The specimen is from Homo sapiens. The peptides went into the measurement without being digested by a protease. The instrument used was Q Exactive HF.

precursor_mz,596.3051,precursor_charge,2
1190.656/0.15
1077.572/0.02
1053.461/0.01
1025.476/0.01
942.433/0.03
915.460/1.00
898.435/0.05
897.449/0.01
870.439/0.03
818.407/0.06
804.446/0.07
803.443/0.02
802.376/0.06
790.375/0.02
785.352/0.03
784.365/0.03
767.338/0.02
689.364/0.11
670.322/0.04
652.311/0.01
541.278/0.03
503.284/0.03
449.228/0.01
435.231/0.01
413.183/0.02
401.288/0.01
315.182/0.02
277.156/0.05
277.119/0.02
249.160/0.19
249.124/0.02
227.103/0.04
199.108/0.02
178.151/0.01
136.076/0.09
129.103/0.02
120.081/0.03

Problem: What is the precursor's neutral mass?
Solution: Computed: 1190.596 Da. Method: (m/z − 1.00728) × 2.

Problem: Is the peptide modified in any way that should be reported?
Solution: No, there is none to report.

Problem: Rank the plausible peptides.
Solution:
1. YLPEWKENI, probability 99%

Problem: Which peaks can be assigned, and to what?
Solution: y4 (503.28), y5 (689.36), y6 (818.41), y7 (915.46), b2 (277.16), y7-H2O (897.45), y7-NH3 (898.44), y7-H2O++ (449.23), a2 (249.16), int PE-CO (199.11), int PE (227.10), int WK (315.18), int PEW (413.18), int PEWK (541.28), int PEWKE (670.32), int PEWKEN (784.37), Imm-Y (136.08)

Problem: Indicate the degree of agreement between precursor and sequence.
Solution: We calculate m/z 596.3059, so the error is -1.3 ppm.

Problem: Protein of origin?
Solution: TRPM8 channel-associated factor 1 (TCAF1, Q9Y4C2), residues 902 to 910.